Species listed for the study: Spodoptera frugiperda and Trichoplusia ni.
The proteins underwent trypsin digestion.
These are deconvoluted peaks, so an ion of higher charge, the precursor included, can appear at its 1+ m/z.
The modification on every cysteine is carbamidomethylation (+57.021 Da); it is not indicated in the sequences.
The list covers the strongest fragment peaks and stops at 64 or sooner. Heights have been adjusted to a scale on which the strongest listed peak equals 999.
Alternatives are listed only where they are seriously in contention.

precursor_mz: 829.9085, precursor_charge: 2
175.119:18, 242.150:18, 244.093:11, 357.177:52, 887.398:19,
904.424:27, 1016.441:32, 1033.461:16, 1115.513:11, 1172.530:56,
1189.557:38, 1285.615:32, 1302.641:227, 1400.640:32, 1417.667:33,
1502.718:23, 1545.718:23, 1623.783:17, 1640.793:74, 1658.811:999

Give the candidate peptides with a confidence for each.
LQDIGVENSEENRR (prob. 0.99)

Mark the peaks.
y1 (175.119) | b2 (242.150) | b3 (357.177) | y7-NH3 (887.398) | y7 (904.424) | y8-NH3 (1016.441) | y8 (1033.461) | y9-NH3 (1115.513) | y10-NH3 (1172.530) | y10 (1189.557) | y11-NH3 (1285.615) | y11 (1302.641) | y12-NH3 (1400.640) | y12 (1417.667) | y13 (1545.718) | prec (1658.811)

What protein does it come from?
Fructose-bisphosphate aldolase (LOC113493218, A0A7E5VF44, Trichoplusia ni), residues 72 to 85.

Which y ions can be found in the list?
y1, y7, y8, y10, y11, y12 and y13.

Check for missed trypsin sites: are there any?
The number of missed sites is 1: after R13.

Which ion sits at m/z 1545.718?
m/z 1545.718 represents y13, namely the last 13 residues (QDIGVENSEENRR), charge 1+.